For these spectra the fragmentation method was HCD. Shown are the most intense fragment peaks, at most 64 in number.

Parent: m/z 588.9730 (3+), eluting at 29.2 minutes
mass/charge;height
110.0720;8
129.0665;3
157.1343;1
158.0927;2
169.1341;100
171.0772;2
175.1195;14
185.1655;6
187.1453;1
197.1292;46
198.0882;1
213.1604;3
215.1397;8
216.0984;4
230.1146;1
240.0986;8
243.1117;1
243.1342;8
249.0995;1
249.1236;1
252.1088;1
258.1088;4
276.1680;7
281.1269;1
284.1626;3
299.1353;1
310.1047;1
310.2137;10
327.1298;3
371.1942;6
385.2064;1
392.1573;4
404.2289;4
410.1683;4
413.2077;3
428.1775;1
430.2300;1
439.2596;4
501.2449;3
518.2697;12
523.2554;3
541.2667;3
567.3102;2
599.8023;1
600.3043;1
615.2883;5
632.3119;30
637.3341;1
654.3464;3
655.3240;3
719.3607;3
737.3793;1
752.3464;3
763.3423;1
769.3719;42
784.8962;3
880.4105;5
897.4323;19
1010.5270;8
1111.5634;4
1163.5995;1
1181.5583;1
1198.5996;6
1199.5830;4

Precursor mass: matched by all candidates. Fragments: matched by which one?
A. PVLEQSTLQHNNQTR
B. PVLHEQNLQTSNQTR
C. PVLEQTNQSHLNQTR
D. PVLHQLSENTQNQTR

A, that is, PVLEQSTLQHNNQTR. The matched b and y ions number 16 for A, 7 for B, 11 for C and 7 for D.

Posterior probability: 99%
Fragment annotation: 169.1341 is a_2, 197.1292 is b_2, 769.3719 is y_6, 632.3119 is y_5, 897.4323 is y_7, 175.1195 is y_1, 518.2697 is y_4, 310.2137 is b_3, 243.1342 is int. LE, 215.1397 is int. TL, 110.0720 is immonium H, 240.0986 is int. EQ-H2O, 276.1680 is y_2, 371.1942 is int. LEQ, 185.1655 is int. VL-CO, 1198.5996 is y_10, 880.4105 is y_7-NH3, 615.2883 is y_5-NH3, 1111.5634 is y_9, 439.2596 is b_4, 404.2289 is y_3, 258.1088 is int. EQ, 216.0984 is int. QS, 501.2449 is y_4-NH3, 784.8962 is y_13^2+, 213.1604 is int. VL, 654.3464 is b_6, 655.3240 is y_11-NH3^2+, 752.3464 is y_6-NH3, 567.3102 is b_5, 158.0927 is y_1-NH3, 198.0882 is int. QS-H2O, 600.3043 is y_10^2+ isotope, 230.1146 is int. QT, 252.1088 is int. HN, 187.1453 is int. TL-CO, 599.8023 is y_10^2+, 243.1117 is int. NQ, 430.2300 is int. QSTL, 737.3793 is b_7-H2O